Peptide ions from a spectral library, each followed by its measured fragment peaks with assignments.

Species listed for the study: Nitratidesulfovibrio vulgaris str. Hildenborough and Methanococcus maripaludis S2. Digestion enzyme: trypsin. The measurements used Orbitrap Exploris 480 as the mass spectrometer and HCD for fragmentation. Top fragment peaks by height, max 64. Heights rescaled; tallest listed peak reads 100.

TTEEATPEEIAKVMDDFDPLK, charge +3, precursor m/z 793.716
[102.055,17] [E immonium]
[120.081,36] [F immonium]
[129.103,43] [y1-H2O]
[130.087,34] [y1-NH3]
[136.076,26]
[147.113,18] [y1]
[157.098,19]
[173.129,10]
[175.108,57] [a2]
[185.093,41] [b2-H2O]
[201.125,9]
[203.103,53] [b2]
[227.104,10] [internal PE]
[231.098,17] [internal TE]
[259.093,15] [internal EE]
[272.162,13]
[312.120,10] [internal EEA-H2O]
[314.135,29] [b3-H2O]
[330.130,12] [internal EEA]
[332.145,9] [b3]
[356.147,23] [internal PEE]
[357.251,79] [y3]
[413.169,14]
[431.178,10] [internal TEEA]
[461.187,10] [b4]
[469.230,11] [internal PEEI]
[528.800,25]
[540.265,8] [y9++]
[583.292,9]
[610.598,15]
[619.346,19] [y5]
[668.365,8] [internal PEEIAK]
[670.350,10]
[734.370,14] [y6]
[773.039,9]
[849.399,12] [y7]
[873.939,100] [y15++]
[915.400,17]
[916.534,9]
[917.522,12]
[924.461,42] [y16++]
[951.483,8]
[959.978,34] [y17++]
[980.443,27] [y8]
[980.898,10]
[984.800,9]
[987.546,8]
[988.566,15]
[1015.501,12] [y18-H2O++]
[1015.990,15] [y18-NH3++]
[1024.503,39] [y18++]
[1056.598,22]
[1079.514,28] [y9]
[1080.517,33] [y19-NH3++]
[1089.032,44] [y19++]
[1130.498,8]
[1207.606,17] [y10]
[1214.668,13]
[1215.676,13]
[1278.643,24] [y11]
[1390.628,13]
[1391.656,15]
[1392.694,8]
[1746.911,8]
How sure: secure, 99%